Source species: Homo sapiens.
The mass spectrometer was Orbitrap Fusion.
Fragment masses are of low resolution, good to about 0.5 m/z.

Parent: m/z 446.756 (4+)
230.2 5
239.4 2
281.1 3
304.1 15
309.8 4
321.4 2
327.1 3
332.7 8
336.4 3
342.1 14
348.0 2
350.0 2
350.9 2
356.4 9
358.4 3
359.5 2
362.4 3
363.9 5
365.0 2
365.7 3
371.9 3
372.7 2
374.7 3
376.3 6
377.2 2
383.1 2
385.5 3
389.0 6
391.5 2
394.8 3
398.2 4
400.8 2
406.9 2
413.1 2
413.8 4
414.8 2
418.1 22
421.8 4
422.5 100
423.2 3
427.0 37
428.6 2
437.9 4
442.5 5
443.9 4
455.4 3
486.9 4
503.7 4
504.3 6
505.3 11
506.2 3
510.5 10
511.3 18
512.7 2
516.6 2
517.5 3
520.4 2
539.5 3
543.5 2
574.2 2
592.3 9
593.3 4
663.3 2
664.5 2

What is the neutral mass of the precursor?
Neutral mass = 4 × (m/z − 1.00728) = 1782.995 Da.

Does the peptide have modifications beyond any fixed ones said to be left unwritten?
Yes: a TMT 6/10/11-plex tag on the N-terminus, a TMT 6/10/11-plex tag on K2, phosphorylation on S4 and a TMT 6/10/11-plex tag on K9.

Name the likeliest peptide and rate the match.
[TMT6plex]-RK[TMT6plex]PS[Phospho]NASEK[TMT6plex]
Assignment confidence: 0.95
Could also be: none

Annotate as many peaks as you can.
304.1 -> b4-H3PO4+++; 342.1 -> b5-H3PO4+++; 376.3 -> y1+; 377.2 -> y1+ iso1; 422.5 -> parent-H3PO4++++; 455.4 -> b4-H3PO4++; 505.3 -> y2+; 506.2 -> y2+ iso1; 592.3 -> y3+; 593.3 -> y3+ iso1